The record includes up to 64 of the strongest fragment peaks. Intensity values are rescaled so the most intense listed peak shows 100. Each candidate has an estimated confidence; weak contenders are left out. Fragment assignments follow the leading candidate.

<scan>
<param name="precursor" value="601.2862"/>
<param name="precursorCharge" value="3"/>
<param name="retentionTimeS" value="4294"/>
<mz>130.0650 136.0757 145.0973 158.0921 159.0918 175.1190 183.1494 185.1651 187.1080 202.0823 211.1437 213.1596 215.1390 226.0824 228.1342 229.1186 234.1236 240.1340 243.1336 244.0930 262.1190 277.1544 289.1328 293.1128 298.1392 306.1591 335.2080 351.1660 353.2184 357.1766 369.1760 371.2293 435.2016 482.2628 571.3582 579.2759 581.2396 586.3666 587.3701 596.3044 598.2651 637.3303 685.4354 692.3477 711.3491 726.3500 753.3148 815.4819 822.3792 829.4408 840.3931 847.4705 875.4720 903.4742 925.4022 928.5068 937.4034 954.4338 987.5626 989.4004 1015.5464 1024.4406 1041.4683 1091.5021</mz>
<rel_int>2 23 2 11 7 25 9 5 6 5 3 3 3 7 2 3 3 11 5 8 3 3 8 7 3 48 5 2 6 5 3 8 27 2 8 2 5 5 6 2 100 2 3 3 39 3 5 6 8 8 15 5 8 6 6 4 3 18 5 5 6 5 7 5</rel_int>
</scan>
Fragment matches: [(136.08, "immonium Y"), (158.09, "y1-NH3"), (175.12, "y1"), (202.08, "int SN"), (215.14, "int LE-CO"), (226.08, "int EN-H2O"), (234.12, "int NF-CO"), (240.13, "b2-H2O"), (243.13, "int LE"), (244.09, "int EN"), (262.12, "int NF"), (277.15, "int LY"), (289.13, "y2-NH3"), (293.11, "int YE"), (306.16, "y2"), (353.22, "b3-H2O"), (357.18, "int LEN"), (371.23, "b3"), (435.20, "y3"), (482.26, "b4-H2O"), (581.24, "y4-NH3"), (596.30, "b5-H2O"), (598.27, "y4"), (711.35, "y5"), (822.38, "y6-H2O"), (840.39, "y6"), (937.40, "y7-NH3"), (954.43, "y7"), (1024.44, "y8-NH3"), (1041.47, "y8"), (1091.50, "b9")]
Top candidate: EKLENFSNELYEMR (confidence 99%)
Modifications: none | Formula: C78H120N20O27S | Precursor error: +0.8 ppm | Explained intensity: 74% | Bond coverage: 9 of 13 | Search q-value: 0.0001 | From protein: carotenoid 9,10-dioxygenase (KK1_022683, A0A151TPR4) | Species: Cajanus cajan | Order not fixed by the main ion series: E1-L3, E4-F6

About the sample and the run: organism=Cajanus cajan. Sample details: material: leaf. The proteins underwent trypsin digestion. These spectra were measured on Q Exactive HF.